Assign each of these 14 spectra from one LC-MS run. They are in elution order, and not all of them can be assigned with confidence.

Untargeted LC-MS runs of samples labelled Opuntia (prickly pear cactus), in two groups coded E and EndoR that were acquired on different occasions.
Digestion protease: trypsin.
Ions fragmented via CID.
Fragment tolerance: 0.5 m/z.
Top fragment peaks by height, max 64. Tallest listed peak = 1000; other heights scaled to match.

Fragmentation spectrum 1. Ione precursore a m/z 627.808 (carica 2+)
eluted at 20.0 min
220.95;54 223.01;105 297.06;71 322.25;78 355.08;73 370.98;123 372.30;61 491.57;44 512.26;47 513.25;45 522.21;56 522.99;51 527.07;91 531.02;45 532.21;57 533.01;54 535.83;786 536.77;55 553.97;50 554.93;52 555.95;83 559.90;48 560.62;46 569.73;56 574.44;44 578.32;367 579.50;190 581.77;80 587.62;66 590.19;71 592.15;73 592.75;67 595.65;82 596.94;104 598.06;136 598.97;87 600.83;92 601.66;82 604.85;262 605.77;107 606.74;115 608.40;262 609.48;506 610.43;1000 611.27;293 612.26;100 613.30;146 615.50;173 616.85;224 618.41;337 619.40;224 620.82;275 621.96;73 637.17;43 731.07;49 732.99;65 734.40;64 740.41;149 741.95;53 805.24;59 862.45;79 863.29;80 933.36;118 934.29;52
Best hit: ALHAEDESVAGR
Confidence: very likely, 90%
Peak identities: b3 (322.25), b5 (522.21), y10^2+ (535.83), y6 (618.41), b6 (637.17), y8 (862.45), y9 (933.36)

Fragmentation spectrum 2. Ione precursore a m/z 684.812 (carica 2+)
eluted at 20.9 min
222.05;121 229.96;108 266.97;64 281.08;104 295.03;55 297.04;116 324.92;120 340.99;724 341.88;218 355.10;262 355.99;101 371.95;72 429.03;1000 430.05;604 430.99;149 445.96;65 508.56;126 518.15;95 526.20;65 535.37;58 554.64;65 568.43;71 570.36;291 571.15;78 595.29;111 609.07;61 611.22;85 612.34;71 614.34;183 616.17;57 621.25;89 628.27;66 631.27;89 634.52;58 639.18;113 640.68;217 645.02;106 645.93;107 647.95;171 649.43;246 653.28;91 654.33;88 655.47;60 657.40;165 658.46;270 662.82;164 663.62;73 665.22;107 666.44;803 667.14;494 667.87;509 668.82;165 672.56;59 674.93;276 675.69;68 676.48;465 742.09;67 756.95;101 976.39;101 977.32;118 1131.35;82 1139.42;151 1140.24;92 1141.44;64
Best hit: no peptide assigned

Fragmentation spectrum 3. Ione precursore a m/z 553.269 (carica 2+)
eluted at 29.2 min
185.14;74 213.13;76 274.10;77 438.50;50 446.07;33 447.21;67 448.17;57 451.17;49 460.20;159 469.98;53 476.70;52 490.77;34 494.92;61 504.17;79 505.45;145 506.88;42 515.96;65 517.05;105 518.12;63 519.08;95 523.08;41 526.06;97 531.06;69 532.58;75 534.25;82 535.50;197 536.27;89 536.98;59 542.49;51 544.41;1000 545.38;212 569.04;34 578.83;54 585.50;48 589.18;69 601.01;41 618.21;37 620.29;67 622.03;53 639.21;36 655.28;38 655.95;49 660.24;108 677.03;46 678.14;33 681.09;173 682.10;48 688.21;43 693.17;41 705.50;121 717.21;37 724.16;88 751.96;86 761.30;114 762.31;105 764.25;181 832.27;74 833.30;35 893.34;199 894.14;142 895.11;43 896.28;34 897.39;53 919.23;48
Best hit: unassigned

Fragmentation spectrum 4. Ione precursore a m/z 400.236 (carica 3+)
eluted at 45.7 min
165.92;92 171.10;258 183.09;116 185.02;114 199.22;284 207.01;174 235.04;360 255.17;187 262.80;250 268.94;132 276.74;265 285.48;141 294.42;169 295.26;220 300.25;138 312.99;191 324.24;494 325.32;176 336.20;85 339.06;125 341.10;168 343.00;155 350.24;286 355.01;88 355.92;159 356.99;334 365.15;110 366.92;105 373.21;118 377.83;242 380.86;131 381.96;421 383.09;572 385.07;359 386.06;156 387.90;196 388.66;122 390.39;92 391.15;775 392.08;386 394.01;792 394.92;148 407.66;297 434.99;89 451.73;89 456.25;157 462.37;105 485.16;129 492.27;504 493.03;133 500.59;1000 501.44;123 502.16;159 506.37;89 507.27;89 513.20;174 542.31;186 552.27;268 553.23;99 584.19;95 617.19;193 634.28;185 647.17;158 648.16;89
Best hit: GKGPVIFDPLR
Confidence: likely, 80%
Peak identities: b6^2+ (276.74), y5^2+ (324.24), b7^2+ (350.24), y6^2+ (380.86), y3 (385.07), b8^2+ (407.66), b9^2+ (456.25), b6 (552.27), b6 isotope (553.23), y5 (647.17)

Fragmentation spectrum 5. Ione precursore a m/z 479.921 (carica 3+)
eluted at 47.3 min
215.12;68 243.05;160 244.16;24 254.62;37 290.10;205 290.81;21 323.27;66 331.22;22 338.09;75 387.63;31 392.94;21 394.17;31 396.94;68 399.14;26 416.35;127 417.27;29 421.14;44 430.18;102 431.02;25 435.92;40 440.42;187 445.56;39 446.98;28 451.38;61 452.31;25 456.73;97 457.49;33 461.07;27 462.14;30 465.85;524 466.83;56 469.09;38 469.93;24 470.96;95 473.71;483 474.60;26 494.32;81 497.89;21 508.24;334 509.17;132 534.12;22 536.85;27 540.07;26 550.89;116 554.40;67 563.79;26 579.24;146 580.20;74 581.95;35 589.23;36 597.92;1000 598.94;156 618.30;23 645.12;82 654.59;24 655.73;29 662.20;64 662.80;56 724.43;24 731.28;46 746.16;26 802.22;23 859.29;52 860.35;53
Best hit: KTWASDGLAGLYR
Confidence: toss-up, 60%
Other possibilities: KTWASDGIAGLYR, long shot, 30%
Peak identities (top candidate): y5^2+ (290.10), b3 (416.35), b3 isotope (417.27), b8^2+ (430.18), b9-H2O^2+ (456.73), b9^2+ (465.85), parent-H2O^3+ (473.71), b10^2+ (494.32), y4 (508.24), y4 isotope (509.17), b11^2+ (550.89), y5 (579.24), y5 isotope (580.20), b7 (746.16), b8 (859.29)

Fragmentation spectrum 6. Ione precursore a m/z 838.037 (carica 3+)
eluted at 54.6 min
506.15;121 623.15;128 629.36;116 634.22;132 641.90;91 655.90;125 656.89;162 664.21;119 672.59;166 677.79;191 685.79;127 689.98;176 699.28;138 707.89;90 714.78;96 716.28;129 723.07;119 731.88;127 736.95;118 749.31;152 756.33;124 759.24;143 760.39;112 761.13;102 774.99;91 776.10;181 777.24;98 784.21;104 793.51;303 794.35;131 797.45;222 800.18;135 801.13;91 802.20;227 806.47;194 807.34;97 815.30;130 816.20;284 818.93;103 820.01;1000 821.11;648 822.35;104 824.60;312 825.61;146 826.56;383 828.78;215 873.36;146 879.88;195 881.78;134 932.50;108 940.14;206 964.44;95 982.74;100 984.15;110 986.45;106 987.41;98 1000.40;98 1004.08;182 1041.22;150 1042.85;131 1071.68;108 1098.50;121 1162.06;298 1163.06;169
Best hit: unknown

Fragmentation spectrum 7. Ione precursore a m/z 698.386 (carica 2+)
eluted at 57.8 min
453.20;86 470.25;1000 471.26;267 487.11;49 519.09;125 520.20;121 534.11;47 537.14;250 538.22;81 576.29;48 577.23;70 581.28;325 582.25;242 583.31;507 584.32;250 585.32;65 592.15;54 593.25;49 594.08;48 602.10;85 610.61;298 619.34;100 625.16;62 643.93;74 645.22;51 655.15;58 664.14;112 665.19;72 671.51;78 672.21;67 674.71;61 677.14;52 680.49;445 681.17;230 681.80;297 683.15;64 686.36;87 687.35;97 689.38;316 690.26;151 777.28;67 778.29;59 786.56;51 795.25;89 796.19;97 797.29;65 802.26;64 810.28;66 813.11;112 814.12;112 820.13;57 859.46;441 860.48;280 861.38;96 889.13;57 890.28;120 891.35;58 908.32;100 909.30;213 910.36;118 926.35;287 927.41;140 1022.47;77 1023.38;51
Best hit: ASTNYYILPVVR
Confidence: very likely, 95%
Peak identities: y4-NH3 (453.20), y4 (470.25), y4 isotope (471.26), b5-H2O (519.09), b5 (537.14), b5 isotope (538.22), y5 (583.31), y5 isotope (584.32), y10^2+ (619.34), a6 (672.21), b6-NH3 (683.15), parent-H2O^2+ (689.38), b7-H2O (795.25), b7-NH3 (796.19), b7-NH3 isotope (797.29), y7 (859.46), y7 isotope (860.48), b8-H2O (908.32), b8-NH3 (909.30), b8-NH3 isotope (910.36), b8 (926.35), b8 isotope (927.41), y8 (1022.47)

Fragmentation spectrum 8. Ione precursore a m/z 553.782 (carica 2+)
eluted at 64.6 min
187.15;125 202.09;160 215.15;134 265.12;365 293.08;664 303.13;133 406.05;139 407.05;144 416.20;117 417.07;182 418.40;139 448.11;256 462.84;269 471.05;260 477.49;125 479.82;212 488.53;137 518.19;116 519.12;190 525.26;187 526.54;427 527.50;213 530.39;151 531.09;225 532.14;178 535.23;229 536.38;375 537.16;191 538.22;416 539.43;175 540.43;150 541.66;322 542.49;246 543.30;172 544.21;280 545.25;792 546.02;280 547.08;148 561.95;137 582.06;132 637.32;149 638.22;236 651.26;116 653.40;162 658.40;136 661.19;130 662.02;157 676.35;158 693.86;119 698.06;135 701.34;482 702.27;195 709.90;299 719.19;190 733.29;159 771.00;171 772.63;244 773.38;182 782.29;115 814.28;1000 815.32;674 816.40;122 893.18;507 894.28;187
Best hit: YELYPFFK
Confidence: long shot, 15%
Other possibilities: YEIYPFFK, long shot, 15%
Peak identities (top candidate): a2 (265.12), b2 (293.08), b3 (406.05), y4 (538.22), y5 (701.34), y5 isotope (702.27), y6 (814.28), y6 isotope (815.32)

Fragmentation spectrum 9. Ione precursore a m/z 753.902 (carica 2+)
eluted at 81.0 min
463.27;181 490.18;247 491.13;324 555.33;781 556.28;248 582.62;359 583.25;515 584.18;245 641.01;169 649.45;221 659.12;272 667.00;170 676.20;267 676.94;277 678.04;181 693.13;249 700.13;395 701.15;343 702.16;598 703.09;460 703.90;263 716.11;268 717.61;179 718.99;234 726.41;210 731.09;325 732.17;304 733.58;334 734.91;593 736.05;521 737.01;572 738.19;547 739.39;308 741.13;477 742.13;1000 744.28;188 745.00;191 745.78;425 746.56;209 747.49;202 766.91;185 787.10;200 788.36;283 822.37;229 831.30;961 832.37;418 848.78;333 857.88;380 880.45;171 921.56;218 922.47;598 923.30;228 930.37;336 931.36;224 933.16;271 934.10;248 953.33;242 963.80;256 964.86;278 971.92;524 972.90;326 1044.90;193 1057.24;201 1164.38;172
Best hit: FDLSNVEFPLGLR
Confidence: likely, 75%
Peak identities: b4 (463.27), y5 (555.33), y5 isotope (556.28), b6-NH3 (659.12), b6 (676.20), y6 (702.16), parent-H2O^2+ (745.00), y7 (831.30), y7 isotope (832.37), y8 (930.37), y8 isotope (931.36)

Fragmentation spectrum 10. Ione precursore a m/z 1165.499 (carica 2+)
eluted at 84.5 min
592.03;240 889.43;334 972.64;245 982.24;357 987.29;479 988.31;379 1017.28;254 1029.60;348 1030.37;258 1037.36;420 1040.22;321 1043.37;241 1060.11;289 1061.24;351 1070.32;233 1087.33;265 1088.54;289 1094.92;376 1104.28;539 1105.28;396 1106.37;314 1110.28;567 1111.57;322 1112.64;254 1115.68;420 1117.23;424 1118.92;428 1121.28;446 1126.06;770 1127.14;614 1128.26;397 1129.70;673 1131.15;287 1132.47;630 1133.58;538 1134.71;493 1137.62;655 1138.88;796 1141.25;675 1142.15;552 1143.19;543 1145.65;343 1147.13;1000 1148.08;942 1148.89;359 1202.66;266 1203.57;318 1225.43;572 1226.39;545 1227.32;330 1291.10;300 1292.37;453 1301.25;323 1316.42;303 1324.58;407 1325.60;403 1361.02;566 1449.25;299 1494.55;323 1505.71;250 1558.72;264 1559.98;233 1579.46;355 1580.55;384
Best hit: no reliable match

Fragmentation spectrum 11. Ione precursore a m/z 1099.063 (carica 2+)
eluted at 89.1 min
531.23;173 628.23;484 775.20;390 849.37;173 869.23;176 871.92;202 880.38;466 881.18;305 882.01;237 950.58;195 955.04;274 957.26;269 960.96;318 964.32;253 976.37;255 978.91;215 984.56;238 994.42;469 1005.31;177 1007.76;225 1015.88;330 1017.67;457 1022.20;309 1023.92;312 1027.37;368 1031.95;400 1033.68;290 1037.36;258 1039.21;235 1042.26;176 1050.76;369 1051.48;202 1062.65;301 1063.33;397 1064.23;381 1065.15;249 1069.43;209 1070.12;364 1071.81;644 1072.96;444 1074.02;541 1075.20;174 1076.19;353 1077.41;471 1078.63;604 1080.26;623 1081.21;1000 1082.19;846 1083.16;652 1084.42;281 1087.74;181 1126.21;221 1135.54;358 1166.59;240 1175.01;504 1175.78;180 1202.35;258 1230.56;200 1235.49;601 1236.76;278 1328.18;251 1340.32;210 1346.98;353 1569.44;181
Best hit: VPGYVLGYVDLGTMIEVDTR
Confidence: long shot, 30%
Peak identities: b8 (849.37), y8 (964.32)

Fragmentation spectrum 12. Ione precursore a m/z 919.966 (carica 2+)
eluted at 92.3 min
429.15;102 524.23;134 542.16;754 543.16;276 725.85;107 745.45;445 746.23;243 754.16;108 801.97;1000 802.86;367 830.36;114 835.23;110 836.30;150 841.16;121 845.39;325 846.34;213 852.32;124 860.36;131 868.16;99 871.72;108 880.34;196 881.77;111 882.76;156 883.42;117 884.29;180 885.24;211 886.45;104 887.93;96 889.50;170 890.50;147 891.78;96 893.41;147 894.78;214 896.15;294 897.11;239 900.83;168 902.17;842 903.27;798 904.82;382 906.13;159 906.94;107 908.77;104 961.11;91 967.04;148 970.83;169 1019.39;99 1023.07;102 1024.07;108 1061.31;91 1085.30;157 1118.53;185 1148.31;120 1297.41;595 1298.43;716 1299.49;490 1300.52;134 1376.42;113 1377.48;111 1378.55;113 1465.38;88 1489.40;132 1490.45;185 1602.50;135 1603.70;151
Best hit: no peptide assigned

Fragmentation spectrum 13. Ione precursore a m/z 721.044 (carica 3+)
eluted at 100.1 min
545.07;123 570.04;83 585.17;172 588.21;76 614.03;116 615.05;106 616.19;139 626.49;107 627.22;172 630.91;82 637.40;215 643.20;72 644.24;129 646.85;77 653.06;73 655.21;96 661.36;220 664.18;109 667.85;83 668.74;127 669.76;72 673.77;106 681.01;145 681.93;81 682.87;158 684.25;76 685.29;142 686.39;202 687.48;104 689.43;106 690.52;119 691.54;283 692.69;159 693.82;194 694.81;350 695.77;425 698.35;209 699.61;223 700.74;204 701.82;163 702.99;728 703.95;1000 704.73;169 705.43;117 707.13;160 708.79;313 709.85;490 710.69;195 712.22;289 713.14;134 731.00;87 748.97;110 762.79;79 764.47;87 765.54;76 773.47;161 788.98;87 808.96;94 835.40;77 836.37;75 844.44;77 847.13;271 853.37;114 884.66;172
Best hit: ELLTQLEDTINQFAGEALR
Confidence: long shot, 35%
Peak identities: y12^2+ (667.85), b6 (698.35), b13^2+ (773.47), y14^2+ (788.98), b14^2+ (808.96)

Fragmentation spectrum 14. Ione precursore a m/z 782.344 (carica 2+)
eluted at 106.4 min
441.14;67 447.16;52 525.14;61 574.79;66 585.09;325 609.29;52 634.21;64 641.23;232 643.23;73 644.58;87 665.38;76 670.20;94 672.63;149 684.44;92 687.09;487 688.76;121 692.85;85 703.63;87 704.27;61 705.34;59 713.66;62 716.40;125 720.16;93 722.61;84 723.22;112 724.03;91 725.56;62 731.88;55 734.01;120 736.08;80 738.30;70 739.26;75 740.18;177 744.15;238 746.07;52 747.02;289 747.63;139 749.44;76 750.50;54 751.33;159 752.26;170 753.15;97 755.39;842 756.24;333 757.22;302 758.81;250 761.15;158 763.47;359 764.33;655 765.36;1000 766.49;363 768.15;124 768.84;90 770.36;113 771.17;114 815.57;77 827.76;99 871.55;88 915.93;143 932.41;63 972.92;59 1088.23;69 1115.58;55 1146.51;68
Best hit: unidentified